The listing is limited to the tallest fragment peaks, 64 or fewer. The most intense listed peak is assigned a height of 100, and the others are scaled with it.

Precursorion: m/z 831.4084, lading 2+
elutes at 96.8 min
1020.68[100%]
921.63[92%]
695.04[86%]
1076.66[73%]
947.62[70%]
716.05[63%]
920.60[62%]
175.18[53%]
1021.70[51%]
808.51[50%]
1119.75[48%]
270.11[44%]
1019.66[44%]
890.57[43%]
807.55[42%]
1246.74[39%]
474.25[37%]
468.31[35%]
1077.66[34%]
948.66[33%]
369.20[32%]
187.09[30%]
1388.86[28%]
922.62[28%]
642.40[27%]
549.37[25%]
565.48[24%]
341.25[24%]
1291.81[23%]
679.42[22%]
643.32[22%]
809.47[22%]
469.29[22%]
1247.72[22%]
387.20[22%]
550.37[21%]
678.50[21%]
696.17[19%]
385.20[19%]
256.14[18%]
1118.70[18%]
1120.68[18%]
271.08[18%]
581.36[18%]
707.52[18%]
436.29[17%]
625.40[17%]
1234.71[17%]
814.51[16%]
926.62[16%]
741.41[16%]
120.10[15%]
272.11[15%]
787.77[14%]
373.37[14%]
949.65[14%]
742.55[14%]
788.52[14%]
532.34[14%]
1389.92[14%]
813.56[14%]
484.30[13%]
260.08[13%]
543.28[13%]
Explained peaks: [(120.10, "Imm-F"), (175.18, "y1"), (256.14, "b3-18"), (532.34, "y4-18"), (543.28, "b6"), (642.40, "b7"), (679.42, "y5"), (695.04, "y12(2+)"), (741.41, "b8"), (808.51, "y6"), (809.47, "y6 iso1"), (921.63, "y7"), (922.62, "y7 iso1"), (1020.68, "y8"), (1021.70, "y8 iso1"), (1119.75, "y9"), (1120.68, "y9 iso1"), (1234.71, "y10"), (1291.81, "y11"), (1388.86, "y12"), (1389.92, "y12 iso1")]
Best hit: GTDPGDVVIEELFN[Deamidated]R
Estimated confidence: 0.50

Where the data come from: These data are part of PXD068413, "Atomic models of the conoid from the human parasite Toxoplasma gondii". The sample was prepared from Toxoplasma gondii. Protein digestion was performed with trypsin. Instrument | Orbitrap Eclipse. Low-resolution MS/MS; allow 0.5 m/z on fragment masses.